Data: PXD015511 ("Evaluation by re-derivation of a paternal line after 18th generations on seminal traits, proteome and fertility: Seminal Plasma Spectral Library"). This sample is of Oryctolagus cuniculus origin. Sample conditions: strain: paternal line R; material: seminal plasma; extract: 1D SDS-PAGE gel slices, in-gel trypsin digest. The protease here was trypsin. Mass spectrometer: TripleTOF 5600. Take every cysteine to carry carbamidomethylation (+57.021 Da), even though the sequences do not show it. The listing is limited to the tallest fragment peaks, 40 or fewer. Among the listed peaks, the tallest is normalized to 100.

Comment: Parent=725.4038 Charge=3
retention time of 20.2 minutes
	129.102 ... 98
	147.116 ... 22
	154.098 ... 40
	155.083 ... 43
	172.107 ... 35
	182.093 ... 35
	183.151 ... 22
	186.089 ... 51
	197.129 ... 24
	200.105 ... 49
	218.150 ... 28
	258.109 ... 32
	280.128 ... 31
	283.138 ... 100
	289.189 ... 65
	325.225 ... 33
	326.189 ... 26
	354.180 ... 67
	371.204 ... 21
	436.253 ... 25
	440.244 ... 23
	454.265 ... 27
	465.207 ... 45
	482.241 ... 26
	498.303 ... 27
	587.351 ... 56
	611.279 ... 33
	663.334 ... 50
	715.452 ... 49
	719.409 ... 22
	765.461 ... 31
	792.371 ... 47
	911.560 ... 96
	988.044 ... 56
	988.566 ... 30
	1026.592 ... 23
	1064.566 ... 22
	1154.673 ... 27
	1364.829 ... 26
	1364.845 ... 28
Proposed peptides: {"QAPANAQEPIKDPVKAQVAAK": "very high"}
Modified residues: none; Formula: C95H160N28O30; Error: +1.9 ppm; Share of listed intensity explained: 76%; Bond coverage: 11 of 20; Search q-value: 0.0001; Observed mass: 2173.190 Da; Order taken from the database: Q1-A2, P3-N5, A6-E8, P9-I10, P13-V14, A16-V18
Assignments: {"129.102": "y1-H2O", "147.116": "y1", "172.107": "a2", "182.093": "b2-H2O", "186.089": "AN internal", "197.129": "PV internal", "200.105": "b2", "218.150": "y2", "258.109": "QE internal", "280.128": "b3-NH3", "283.138": "PAN internal", "289.189": "y3", "325.225": "PVK internal", "354.180": "APAN internal", "454.265": "PIKD internal", "465.207": "b5-NH3", "482.241": "b5", "587.351": "y6", "611.279": "PANAQE internal", "715.452": "y7", "719.409": "precursor-H2O^3+", "792.371": "b8-H2O", "911.560": "y9", "988.044": "y19^2+", "1026.592": "y10", "1154.673": "y11", "1364.829": "y13"}